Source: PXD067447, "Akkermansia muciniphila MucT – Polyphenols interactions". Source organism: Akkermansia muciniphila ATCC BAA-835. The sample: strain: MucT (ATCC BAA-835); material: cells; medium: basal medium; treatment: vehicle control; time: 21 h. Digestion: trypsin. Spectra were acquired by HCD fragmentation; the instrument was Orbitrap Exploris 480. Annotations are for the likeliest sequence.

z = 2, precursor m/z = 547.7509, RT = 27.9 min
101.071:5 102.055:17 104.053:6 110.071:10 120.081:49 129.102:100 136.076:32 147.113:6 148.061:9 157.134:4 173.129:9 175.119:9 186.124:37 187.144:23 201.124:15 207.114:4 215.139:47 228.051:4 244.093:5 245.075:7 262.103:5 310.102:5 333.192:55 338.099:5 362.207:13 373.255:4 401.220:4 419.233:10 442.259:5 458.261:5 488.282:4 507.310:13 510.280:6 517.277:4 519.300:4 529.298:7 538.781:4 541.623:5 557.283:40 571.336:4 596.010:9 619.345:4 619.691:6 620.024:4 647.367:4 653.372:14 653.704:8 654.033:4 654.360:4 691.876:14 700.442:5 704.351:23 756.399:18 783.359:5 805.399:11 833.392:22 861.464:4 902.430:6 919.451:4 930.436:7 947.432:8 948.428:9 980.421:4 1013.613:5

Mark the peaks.
148.061: y1 +E; 262.103: y2 +N; 442.259: b3 +RVW; 557.283: b4 +D; 704.351: b5 +F; 833.392: b6 +E; 947.432: b7 +N; 244.093: y2-H2O; 245.075: y2-NH3; 805.399: a6; 102.055: Imm-E; 120.081: Imm-F; 948.428: b7 iso1

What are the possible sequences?
1. RVWDFENE (confidence 99%)

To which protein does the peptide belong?
DUF3820 family protein (Amuc_1016, B2UQV7), residues 99 to 106.

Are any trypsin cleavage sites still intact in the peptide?
Count: 1. Location: after R1.

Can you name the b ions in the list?
b3, b4, b5, b6 and b7.